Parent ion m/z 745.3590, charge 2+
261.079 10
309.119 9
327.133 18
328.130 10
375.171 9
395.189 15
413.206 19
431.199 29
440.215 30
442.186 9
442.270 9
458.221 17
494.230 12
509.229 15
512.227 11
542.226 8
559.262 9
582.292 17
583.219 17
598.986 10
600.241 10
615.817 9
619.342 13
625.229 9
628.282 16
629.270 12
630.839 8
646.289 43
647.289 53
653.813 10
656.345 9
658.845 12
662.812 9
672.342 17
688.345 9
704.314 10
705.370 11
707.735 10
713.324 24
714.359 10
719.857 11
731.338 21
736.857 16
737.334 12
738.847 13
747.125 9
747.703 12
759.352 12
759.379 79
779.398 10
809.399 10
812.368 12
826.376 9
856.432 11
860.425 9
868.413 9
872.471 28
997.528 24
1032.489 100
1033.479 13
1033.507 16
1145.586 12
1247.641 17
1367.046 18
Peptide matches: {"ENTIC(+57.02)LLSQHQF": "secure, 99%"}
Modifications: carbamidomethylation on C5; Calculated monoisotopic mass: 1488.7031 Da; Precursor error: +0.2 ppm; Source protein: Ectonucleotide pyrophosphatase/phosphodiesterase family member 1 (ENPP1, P22413); Position in protein: 668-679; Species: Homo sapiens; Residues the ladder does not order: E1-T3, H10-Q11
Explained peaks:
mz,ion
327.133,b3-H2O
375.171,int. TIC(+57.02)
431.199,y3
440.215,b4-H2O
458.221,b4
542.226,y4-NH3
559.262,y4
600.241,b5-H2O
628.282,y5-H2O
629.270,y5-NH3
646.289,y5
653.813,b11-H2O^2
662.812,b11^2
713.324,b6-H2O
731.338,b6
736.857,prec-NH3^2
759.379,y6
872.471,y7
1032.489,y8
1145.586,y9

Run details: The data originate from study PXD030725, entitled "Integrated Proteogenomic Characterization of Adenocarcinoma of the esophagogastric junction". The analysed material came from Homo sapiens. The sample: material: esophagogastric junction tissue. Cleavage enzyme: trypsin. Acquisition was done on autoflex.